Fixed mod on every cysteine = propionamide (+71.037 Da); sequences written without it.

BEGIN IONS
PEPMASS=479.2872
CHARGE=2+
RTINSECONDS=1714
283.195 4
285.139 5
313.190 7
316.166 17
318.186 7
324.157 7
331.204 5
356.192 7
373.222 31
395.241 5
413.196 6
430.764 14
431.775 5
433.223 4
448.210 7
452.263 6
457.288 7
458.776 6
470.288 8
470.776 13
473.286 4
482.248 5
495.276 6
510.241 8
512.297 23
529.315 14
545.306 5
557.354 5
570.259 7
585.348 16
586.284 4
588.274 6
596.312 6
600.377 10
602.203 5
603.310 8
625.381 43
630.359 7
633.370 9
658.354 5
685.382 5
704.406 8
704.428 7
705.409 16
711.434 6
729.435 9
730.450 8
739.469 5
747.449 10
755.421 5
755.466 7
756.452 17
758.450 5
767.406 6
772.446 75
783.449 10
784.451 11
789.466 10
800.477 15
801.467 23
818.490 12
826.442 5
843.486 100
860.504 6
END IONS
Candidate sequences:
1. PAFIRPTR (0.98)
PTMs: none
Chemical formula: C44H72N14O10
Protein match: PHD finger protein 24 (PHF24, Q9UPV7)
Annotation: 313.19 -> y5-17(2+), 316.17 -> b3, 356.19 -> y3-17, 373.22 -> y3, 395.24 -> y6(2+), 430.76 -> y7(2+), 470.29 -> precursor-18(2+), 470.78 -> precursor-17(2+), 512.30 -> y4-17, 529.32 -> y4, 557.35 -> a5, 585.35 -> b5, 625.38 -> y5-17, 772.45 -> y6-17, 783.45 -> b7, 789.47 -> y6, 843.49 -> y7-17, 860.50 -> y7

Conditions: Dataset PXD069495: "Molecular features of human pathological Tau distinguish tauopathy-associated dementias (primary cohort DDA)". Sample origin: Homo sapiens. Sample details: material: cerebral cortex; clinical group: Alzheimer disease; extract: sarkosyl-insoluble fraction. Proteins were subjected to digestion with trypsin. Spectrometer: timsTOF Pro.